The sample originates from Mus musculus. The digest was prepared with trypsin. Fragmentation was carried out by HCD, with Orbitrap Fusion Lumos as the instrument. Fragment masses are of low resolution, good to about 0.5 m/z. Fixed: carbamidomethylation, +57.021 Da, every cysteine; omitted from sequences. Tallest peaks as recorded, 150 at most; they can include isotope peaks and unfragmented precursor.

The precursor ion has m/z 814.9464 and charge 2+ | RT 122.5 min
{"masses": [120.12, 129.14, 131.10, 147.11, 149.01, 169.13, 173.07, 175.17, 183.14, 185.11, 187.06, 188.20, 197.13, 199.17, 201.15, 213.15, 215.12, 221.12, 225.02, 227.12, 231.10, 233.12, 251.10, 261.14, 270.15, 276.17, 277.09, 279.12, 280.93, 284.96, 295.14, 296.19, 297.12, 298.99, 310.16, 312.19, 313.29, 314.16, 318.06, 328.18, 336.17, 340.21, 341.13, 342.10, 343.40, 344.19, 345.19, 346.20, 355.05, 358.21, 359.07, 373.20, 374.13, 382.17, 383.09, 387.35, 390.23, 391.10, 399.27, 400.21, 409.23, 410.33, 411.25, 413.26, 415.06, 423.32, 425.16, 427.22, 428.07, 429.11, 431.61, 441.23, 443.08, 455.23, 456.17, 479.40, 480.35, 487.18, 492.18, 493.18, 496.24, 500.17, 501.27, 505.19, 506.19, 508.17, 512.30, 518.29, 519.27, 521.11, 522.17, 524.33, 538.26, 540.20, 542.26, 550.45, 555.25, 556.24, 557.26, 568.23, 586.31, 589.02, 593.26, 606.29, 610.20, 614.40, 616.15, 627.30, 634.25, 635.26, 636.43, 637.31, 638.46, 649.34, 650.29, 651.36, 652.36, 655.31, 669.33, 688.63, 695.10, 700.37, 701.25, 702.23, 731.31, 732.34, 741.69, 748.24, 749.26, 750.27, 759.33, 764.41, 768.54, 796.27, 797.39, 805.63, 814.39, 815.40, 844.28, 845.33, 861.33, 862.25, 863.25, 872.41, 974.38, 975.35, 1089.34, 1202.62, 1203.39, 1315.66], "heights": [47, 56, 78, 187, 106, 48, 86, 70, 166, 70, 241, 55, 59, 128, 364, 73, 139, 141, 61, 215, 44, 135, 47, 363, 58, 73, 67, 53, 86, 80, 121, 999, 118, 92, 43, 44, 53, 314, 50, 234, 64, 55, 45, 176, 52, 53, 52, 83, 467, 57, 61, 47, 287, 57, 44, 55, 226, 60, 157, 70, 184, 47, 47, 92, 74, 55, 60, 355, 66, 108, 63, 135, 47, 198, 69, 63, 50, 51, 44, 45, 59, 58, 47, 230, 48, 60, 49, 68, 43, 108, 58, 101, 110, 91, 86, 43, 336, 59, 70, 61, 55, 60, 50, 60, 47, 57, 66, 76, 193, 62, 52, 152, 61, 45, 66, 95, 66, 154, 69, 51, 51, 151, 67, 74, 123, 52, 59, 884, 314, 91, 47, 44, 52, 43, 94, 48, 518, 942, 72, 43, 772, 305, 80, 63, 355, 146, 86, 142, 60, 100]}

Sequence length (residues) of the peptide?
A total of 14 residues.

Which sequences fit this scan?
VTILLDLLNEDNTR (almost certain, 99%)

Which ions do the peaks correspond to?
a2 at 173.07, y1 at 175.17, b2-H2O at 183.14, b2 at 201.15, y2 at 276.17, b3-H2O at 296.19, b3 at 314.16, y3 at 390.23, y3 M+1 at 391.10, a4 at 399.27, b4-H2O at 409.23, b4-H2O M+1 at 410.33, b4 at 427.22, b4 M+1 at 428.07, y4-H2O at 487.18, y4 at 505.19, y4 M+1 at 506.19, a5 at 512.30, b5 at 540.20, a6 at 627.30, y5 at 634.25, y5 M+1 at 635.26, b6-H2O at 637.31, b6-H2O M+1 at 638.46, b6 at 655.31, y6-NH3 at 731.31, y6-NH3 M+1 at 732.34, y6 at 748.24, y6 M+1 at 749.26, b7 at 768.54, y7 at 861.33, y7 M+1 at 862.25, y8 at 974.38, y8 M+1 at 975.35, y9 at 1089.34, y10 at 1202.62, y11 at 1315.66

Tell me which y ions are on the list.
y1, y2, y3, y4, y5, y6, y7, y8, y9, y10 and y11.

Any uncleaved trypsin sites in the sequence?
Zero.